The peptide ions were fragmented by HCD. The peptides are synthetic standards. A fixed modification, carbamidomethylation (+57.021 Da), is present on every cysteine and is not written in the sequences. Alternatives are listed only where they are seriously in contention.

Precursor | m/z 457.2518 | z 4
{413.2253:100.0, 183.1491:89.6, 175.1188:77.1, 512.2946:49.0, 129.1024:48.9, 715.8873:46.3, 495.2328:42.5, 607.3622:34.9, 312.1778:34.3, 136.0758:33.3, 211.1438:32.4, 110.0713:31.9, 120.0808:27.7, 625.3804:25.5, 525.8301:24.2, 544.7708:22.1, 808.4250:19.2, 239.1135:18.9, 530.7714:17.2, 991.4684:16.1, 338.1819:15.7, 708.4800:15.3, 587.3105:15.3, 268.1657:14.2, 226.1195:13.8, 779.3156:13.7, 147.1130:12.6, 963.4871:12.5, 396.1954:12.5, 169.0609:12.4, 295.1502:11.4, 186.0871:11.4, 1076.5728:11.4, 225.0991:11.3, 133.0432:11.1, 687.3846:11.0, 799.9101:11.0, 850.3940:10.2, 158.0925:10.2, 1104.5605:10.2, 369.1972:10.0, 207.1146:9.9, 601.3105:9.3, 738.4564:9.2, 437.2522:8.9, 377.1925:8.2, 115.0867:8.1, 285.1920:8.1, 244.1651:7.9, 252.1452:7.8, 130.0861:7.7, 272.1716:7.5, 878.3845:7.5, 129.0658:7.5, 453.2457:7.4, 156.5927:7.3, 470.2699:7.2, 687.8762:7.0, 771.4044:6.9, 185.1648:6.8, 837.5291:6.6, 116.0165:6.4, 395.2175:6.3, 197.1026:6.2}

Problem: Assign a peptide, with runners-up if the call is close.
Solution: PLGQGCYGRVLLVTHR
How sure: 0.99

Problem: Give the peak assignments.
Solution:
- 110.0713: Imm-H
- 133.0432: Imm-C(cam)
- 136.0758: Imm-Y
- 156.5927: y2^2
- 158.0925: y1-17
- 175.1188: y1
- 183.1491: a2
- 186.0871: GQ internal
- 207.1146: y3^2
- 211.1438: b2
- 239.1135: TH internal
- 268.1657: b3
- 295.1502: y2-17
- 312.1778: y2
- 338.1819: VTH internal
- 377.1925: YGR internal
- 395.2175: y3-18
- 396.1954: y3-17
- 413.2253: y3
- 453.2457: b5
- 495.2328: b9^2
- 512.2946: y4
- 525.8301: y9^2
- 544.7708: b10^2
- 601.3105: b11^2
- 607.3622: y10^2
- 625.3804: y5
- 715.8873: y12^2
- 738.4564: y6
- 771.4044: y13-17^2
- 799.9101: y14-17^2
- 808.4250: y14^2
- 837.5291: y7

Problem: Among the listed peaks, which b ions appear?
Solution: b2, b3, b5, b9, b10 and b11.